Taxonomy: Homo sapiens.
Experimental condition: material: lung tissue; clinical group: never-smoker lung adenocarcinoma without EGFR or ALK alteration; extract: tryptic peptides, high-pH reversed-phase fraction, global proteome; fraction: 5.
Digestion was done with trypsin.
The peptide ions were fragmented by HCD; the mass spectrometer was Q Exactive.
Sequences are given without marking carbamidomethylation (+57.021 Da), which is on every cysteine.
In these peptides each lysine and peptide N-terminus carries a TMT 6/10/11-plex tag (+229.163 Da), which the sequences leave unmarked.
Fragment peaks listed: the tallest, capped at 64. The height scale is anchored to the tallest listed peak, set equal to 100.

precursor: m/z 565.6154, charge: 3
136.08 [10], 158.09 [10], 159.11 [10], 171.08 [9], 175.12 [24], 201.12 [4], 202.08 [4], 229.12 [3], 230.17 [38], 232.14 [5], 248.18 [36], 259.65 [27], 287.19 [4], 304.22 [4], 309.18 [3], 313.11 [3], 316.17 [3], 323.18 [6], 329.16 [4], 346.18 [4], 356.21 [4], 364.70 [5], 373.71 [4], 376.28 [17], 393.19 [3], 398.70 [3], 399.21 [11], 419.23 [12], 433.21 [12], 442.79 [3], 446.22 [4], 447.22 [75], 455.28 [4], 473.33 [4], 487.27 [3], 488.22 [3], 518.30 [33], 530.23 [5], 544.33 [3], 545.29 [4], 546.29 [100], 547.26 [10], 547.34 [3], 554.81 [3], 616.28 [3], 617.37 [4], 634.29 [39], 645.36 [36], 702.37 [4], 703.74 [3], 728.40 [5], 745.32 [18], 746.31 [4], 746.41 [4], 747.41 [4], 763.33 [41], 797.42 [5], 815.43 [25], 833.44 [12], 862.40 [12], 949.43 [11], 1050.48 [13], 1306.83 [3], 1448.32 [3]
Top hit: GCVVTSVESNSNGR - 0.99
Mods: only the fixed ones | Theoretical neutral mass: 1693.8256 Da | Error: -0.7 ppm | Bonds covered: 13 of 13 | From protein: Pleckstrin (PLEK, P08567) | Residues: 294-307 | Species: Homo sapiens | Observed mass: 1693.824 Da | Residues the ladder does not order: none
Fragment assignments:
* 158.09 = y1-NH3
* 175.12 = y1
* 201.12 = internal VT
* 202.08 = internal SN
* 229.12 = internal VE
* 230.17 = intact tag
* 232.14 = y2
* 287.19 = b1
* 329.16 = y3-NH3
* 346.18 = y3
* 419.23 = a2
* 433.21 = y4
* 447.22 = b2
* 518.30 = a3
* 530.23 = y5-NH3
* 546.29 = b3
* 547.26 = y5
* 616.28 = y6-H2O
* 617.37 = a4
* 634.29 = y6
* 645.36 = b4
* 728.40 = b5-H2O
* 745.32 = y7-H2O
* 746.31 = y7-NH3
* 746.41 = b5
* 763.33 = y7
* 815.43 = b6-H2O
* 833.44 = b6
* 862.40 = y8
* 949.43 = y9
* 1050.48 = y10